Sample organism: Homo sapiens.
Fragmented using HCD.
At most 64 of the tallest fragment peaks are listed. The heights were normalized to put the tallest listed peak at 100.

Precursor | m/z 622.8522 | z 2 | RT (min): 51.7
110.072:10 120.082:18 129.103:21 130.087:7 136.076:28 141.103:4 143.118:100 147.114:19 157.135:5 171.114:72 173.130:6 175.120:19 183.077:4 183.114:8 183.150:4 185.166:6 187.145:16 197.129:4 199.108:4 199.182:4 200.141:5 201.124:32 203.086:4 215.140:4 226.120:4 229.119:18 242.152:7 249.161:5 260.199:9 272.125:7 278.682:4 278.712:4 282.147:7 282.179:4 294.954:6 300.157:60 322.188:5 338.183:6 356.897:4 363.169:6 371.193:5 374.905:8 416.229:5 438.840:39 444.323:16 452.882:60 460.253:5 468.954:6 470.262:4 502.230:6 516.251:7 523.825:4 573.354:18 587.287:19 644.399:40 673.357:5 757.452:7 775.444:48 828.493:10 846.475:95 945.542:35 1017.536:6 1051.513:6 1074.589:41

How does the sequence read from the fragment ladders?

The 2+ precursor ion, m/z 622.8522, has neutral mass 1243.690 Da.

y ladder from the C-terminus, baseline water + proton = 19.018:
y1 147.114: +128.096 = K
y2 260.199: +113.085 = L/I
y4 444.323: +184.124 = perhaps A + L/I (order unknown)
y5 573.354: +129.031 = E
y6 644.399: +71.045 = A
y7 775.444: +131.045 = M
y8 846.475: +71.031 = A
y9 945.542: +99.067 = V
y10 1074.589: +129.047 = E
How far from the last y ion to MH+? 170.11 = perhaps A + V, or G + L/I (order unknown)

For the b series, read from the N-terminus and start from a proton (1.007):
b2 171.114: +170.107 = perhaps A + V, or G + L/I (order unknown)
b3 300.157: +129.043 = E
b5 470.262: +170.105 = perhaps A + V, or G + L/I (order unknown)

Together the steps give [gap 170.107]EVAMAE[gap 184.124]LK, with each open stretch written as its mass. Leu and Ile weigh the same, so both are written L.

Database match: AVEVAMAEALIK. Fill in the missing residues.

AV weighs 170.106, for the gap of 170.107.
AL weighs 184.121, for the gap of 184.124.
The peptide's calculated mass is 1243.685 Da.

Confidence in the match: 0.99
Matched peaks:
129.103: y1-H2O
130.087: y1-NH3
143.118: a2
147.114: y1
171.114: b2
201.124: int. VE-CO
203.086: int. AM
229.119: int. VE
260.199: y2
272.125: int. AEA
282.147: b3-H2O
300.157: b3
444.323: y4
470.262: b5
573.354: y5
644.399: y6
775.444: y7
846.475: y8
945.542: y9
1074.589: y10